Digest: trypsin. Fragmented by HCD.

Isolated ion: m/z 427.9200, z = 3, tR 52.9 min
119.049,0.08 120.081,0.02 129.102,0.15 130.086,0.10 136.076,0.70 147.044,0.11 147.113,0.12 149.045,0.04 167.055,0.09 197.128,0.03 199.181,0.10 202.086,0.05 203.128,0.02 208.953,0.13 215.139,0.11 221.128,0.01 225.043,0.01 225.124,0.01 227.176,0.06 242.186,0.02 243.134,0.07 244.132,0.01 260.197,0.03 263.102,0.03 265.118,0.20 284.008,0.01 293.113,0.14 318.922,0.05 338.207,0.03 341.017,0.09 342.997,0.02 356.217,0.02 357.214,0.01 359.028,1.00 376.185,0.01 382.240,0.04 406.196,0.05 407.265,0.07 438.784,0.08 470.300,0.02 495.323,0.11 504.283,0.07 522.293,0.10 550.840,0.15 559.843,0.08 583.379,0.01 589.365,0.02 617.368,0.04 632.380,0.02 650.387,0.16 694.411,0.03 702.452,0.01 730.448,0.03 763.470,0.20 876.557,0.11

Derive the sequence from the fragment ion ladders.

A precursor at m/z 427.9200 with charge 3+ means a neutral mass of 1280.738 Da.

y ladder (C-terminus first), start = water + proton (19.018):
y1 147.113: +128.095 = K
y2 260.197: +113.084 = L/I
y3 407.265: +147.068 = F
y4 522.293: +115.028 = D
y5 650.387: +128.094 = K
y6 763.470: +113.083 = L/I
y7 876.557: +113.087 = L/I
MH+ - last y ion: 405.19 = a gap (residues unknown)

b series, N-terminal end first, starting from the mass of a proton (1.007):
b2 293.113: +292.106 = a gap that could be E + Y
b3 406.196: +113.083 = L/I

Result: <gap 292.106>LLLKDFLK, incomplete where a mass is shown. Mass does not tell L from I, so L stands for either.

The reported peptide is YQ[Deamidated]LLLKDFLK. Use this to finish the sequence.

292.106: YQ[Deamidated], 292.106 by calculation
The whole peptide comes to 1280.738 Da, against 1280.738 measured.

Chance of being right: 0.99
Ions assigned: y1+ 147.113, y2+ 260.197, y3+ 407.265, y4+ 522.293, y5+ 650.387, y6+ 763.470, y6++ 382.240, y7+ 876.557, y7++ 438.784, y8++ 495.323, y9++ 559.843, b2+ 293.113, b3+ 406.196, y1-H2O+ 129.102, y1-NH3+ 130.086, y2-H2O+ 242.186, y4-H2O+ 504.283, y5-H2O+ 632.380, y9-H2O++ 550.840, a2+ 265.118, internal LL-CO 199.181, internal Q[Deamidated]L-CO 215.139, internal LL 227.176, internal Q[Deamidated]L 243.134, internal DF 263.102, internal Q[Deamidated]LL 356.217, internal LKD 357.214, internal DFL 376.185, internal LLKD 470.300, Imm-F 120.081, Imm-Y 136.076